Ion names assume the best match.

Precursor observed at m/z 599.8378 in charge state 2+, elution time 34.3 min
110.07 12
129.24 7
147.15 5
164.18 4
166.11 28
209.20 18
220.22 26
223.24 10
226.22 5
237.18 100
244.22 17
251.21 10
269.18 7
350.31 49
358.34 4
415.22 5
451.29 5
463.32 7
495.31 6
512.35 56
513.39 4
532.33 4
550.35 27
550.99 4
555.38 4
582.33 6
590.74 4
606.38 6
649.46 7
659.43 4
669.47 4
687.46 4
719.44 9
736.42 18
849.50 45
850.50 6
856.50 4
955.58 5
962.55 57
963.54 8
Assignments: 147.15 y1, 244.22 y2, 358.34 y3, 415.22 y4, 512.35 y5, 649.46 y6, 736.42 y7, 849.50 y8, 962.55 y9, 237.18 b2, 350.31 b3, 463.32 b4, 550.35 b5, 687.46 b6, 955.58 b9, 129.24 y1-18, 226.22 y2-18, 495.31 y5-17, 719.44 y7-17, 532.33 b5-18, 669.47 b6-18, 209.20 a2, 659.43 a6, 110.07 Imm-H, 513.39 y5 13C, 850.50 y8 13C, 963.54 y9 13C
Best candidate: VHIISHPGNPK (99%)
Error: -0.7 ppm
Matched intensity: 81%
Backbone bonds with an ion: 9 of 10

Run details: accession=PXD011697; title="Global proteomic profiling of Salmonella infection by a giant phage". The material is from Salmonella phage SPN3US. The protease used was trypsin. Measured on Orbitrap Fusion Lumos. Fragments were measured at unit resolution, so match them within 0.5 m/z.